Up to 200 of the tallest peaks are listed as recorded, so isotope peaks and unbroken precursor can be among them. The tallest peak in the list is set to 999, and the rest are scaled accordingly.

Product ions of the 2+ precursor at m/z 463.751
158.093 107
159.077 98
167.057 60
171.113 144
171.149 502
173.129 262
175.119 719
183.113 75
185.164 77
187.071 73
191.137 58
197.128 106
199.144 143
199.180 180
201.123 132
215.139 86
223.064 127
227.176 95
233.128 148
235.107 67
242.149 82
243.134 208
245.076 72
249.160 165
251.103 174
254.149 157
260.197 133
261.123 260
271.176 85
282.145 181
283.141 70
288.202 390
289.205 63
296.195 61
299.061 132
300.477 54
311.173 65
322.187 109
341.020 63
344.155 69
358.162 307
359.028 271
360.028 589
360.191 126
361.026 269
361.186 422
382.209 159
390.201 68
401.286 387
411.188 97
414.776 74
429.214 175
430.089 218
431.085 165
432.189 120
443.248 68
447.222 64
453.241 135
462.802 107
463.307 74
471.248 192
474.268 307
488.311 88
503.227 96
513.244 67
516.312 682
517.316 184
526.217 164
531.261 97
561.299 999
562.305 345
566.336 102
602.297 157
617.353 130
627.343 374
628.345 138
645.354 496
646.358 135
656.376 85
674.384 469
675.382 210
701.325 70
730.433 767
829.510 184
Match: [Gln->pyro-Glu]-QGLEDIIR
Probability correct: 0.99
Mods: cyclisation to pyroglutamate on the N-terminus | Formula: C40H67N11O14 | Calculated monoisotopic mass: 925.4869 Da | Matched intensity: 30% | From protein: Iron-sulfur cluster carrier protein (mrp, O66946) | Organism: Aquifex aeolicus | Neutral mass: 925.487 Da | Stretches of unproven order: Q1-L3
Fragment ions: y1-NH3 158.093; y1 175.119; a3 254.149; y2-NH3 271.176; b3 282.145; y2 288.202; y2 13C 289.205; internal LED 358.162; y3 401.286; b4 411.188; internal LEDI 471.248; y4 516.312; y4 13C 517.316; b5 526.217; y5-H2O 627.343; y5-H2O 13C 628.345; y5 645.354; y5 13C 646.358

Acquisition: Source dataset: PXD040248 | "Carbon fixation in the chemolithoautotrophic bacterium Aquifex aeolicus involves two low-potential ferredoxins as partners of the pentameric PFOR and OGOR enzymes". The sample was prepared from Aquifex aeolicus. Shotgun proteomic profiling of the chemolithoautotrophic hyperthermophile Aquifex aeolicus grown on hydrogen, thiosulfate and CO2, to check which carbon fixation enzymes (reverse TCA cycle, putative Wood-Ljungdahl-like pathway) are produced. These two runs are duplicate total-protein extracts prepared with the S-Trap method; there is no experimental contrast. The digest was prepared with trypsin. Instrument: Q Exactive, HCD.